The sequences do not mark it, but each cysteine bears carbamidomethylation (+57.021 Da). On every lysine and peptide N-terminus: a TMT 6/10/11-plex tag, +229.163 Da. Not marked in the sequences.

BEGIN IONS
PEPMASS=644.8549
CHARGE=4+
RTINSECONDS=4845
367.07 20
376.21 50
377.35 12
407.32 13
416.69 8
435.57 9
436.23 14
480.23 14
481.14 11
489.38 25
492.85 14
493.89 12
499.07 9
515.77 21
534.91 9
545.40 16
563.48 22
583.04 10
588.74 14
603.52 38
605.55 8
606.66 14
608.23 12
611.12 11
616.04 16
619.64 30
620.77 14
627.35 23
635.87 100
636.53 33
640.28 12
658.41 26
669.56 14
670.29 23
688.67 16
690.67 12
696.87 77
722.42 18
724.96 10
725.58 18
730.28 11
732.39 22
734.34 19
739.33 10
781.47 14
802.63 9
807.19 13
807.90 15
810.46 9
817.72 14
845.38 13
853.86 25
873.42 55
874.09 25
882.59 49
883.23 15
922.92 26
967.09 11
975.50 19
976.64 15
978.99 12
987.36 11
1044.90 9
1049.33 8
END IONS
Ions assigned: nothing assigned
Top candidate: unidentified
Neutral mass: 2575.390 Da

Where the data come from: Species in the dataset: Homo sapiens and Mus musculus. Digest: trypsin. Precursor fragmentation: CID. MS2 resolution: low (0.5 m/z tolerance).